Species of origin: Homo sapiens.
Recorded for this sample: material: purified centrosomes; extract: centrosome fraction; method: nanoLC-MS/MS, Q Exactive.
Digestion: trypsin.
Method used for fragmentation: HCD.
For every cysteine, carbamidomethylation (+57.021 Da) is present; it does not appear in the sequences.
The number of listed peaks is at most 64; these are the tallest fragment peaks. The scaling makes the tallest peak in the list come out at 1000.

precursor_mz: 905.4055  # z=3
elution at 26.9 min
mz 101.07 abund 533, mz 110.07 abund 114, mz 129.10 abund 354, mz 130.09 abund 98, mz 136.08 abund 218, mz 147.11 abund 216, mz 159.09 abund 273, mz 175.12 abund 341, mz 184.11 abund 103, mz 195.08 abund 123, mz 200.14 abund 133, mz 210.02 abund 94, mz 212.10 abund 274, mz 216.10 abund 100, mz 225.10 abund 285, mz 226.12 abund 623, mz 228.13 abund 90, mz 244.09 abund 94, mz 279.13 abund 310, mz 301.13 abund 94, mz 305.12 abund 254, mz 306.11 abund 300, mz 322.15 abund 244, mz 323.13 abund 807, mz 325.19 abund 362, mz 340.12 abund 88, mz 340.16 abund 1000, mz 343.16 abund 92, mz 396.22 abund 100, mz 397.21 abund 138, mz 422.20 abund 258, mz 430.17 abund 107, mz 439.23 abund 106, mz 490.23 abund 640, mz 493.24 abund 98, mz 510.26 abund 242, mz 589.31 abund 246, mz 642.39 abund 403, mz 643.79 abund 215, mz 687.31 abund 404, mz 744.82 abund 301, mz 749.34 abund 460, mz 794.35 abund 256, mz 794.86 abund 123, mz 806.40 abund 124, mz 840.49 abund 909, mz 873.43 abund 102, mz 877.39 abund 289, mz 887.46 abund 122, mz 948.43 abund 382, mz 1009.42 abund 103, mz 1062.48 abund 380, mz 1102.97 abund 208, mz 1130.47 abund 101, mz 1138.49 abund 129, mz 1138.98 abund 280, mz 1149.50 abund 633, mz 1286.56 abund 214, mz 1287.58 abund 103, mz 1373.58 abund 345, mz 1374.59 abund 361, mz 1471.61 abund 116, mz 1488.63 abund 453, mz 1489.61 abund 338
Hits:
* NPQVASTWNEVN(+0.98)SHSNAQCVSNNR (99%)
Modifications: deamidation on N12 | Precursor mass error: +1.8 ppm | Intensity explained: 75% | Source protein: Pericentriolar material 1 protein (PCM1, Q15154) | Protein positions: 550-573 | Neutral mass: 2713.195 Da | Order not shown by the fragments: N1-P2, S6-E10, S21-N23
Fragment ions: 175.12 y1 | 490.23 y4 | 589.31 y5 | 749.34 y6 | 877.39 y7 | 948.43 y8 | 1062.48 y9 | 1149.50 y10 | 1286.56 y11 | 643.79 y11^2+ | 1373.58 y12 | 687.31 y12^2+ | 1488.63 y13 | 744.82 y13^2+ | 794.35 y14^2+ | 1102.97 y19^2+ | 1138.49 y20^2+ | 212.10 b2 | 340.16 b3 | 439.23 b4 | 510.26 b5 | 1471.61 y13-NH3 | 195.08 b2-NH3 | 322.15 b3-H2O | 323.13 b3-NH3 | 422.20 b4-NH3 | 493.24 b5-NH3 | 184.11 a2 | 200.14 internal-QV-CO | 216.10 internal-NE-CO | 225.10 internal-SH | 226.12 internal-PQ | 228.13 internal-QV | 244.09 internal-NE | 301.13 internal-WN | 325.19 internal-PQV | 340.12 internal-N(+0.98)SH | 343.16 internal-NEV | 396.22 internal-PQVA | 430.17 internal-WNE | 101.07 Imm-Q | 110.07 Imm-H | 159.09 Imm-W | 1138.98 y20^2+ M+1 | 1374.59 y12 M+1